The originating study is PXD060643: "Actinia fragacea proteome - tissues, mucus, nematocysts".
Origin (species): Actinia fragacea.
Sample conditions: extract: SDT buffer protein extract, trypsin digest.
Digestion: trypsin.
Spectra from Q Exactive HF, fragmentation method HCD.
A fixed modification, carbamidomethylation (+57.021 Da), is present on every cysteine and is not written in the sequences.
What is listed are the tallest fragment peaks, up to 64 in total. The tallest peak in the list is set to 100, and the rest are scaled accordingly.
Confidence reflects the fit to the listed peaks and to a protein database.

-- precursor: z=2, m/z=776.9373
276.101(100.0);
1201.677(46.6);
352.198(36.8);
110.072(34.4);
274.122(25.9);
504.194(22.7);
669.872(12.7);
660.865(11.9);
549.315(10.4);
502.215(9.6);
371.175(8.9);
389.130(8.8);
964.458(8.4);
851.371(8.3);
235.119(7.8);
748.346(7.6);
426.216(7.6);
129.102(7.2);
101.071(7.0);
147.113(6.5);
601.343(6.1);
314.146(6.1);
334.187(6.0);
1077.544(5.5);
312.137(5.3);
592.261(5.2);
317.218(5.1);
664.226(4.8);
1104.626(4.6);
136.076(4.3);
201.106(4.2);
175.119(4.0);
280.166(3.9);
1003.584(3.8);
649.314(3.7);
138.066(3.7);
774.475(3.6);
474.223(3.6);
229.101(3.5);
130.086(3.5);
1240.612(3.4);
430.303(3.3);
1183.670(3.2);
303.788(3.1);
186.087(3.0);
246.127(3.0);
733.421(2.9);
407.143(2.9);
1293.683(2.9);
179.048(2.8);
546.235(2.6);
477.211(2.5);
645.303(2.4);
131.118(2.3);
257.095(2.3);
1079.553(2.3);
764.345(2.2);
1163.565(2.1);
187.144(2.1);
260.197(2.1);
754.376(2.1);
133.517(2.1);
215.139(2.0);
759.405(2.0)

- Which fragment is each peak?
  147.11 y1, 260.20 y2, 317.22 y3, 430.30 y4, 774.48 y8, 1003.58 y10, 1104.63 y11, 1201.68 y12, 601.34 y12++, 669.87 y13++, 215.14 b2, 352.20 b3, 1293.68 b13, 129.10 y1-H2O, 130.09 y1-NH3, 1183.67 y12-H2O, 660.87 y13-H2O++, 334.19 b3-H2O, 187.14 a2, 101.07 Imm-Q, 110.07 Imm-H

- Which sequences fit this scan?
    TLHPTTQGTSVLGIK	confident
Probably co-isolated: ANQYLLSDAQDTSK, charge 2, m/z 777.38; its peaks: 186.09 b2, 314.15 b3, 477.21 b4, 649.31 y6, 764.35 y7, 851.37 y8, 964.46 y9, 1077.54 y10, 1240.61 y11